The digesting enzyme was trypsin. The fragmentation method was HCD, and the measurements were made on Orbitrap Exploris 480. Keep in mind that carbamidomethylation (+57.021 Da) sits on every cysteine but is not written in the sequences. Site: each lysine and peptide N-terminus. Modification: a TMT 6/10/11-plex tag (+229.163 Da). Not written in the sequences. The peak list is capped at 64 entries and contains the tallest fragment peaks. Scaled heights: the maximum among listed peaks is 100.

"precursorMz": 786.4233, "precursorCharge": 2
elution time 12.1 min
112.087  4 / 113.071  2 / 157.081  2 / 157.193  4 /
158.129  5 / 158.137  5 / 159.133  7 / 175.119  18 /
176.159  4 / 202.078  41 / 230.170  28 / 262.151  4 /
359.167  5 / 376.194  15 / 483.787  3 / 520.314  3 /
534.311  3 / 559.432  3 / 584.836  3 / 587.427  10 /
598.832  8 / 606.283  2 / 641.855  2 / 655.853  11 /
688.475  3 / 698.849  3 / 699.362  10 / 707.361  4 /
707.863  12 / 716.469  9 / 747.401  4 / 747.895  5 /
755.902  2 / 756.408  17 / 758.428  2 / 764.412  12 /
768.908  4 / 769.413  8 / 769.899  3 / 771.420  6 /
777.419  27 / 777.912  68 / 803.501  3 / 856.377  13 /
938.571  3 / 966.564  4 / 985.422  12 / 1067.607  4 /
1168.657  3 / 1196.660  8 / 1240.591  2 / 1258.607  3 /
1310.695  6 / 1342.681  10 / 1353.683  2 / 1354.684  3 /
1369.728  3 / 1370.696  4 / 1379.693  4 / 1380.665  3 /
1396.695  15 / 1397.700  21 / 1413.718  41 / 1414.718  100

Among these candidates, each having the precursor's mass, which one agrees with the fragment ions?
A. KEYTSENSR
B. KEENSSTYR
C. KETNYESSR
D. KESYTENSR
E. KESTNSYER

Candidate D: KESYTENSR. b and y ions with a match: 14 for A, 6 for B, 9 for C, 18 for D and 7 for E.

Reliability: high, 99%
Ion assignments: R-NH3 immonium 112.09, y1 175.12, tag ion 230.17, y2 262.15, y3-NH3 359.17, y3 376.19, b4^2 483.79, b5^2 534.31, a1 559.43, b1 587.43, b6^2 598.83, y5 606.28, b7^2 655.85, a2 688.48, b8^2 699.36, b2 716.47, precursor-H2O^2 777.42, precursor-NH3^2 777.91, b3 803.50, y7 856.38, a4 938.57, b4 966.56, y8 985.42, b5 1067.61, a6 1168.66, b6 1196.66, b7 1310.70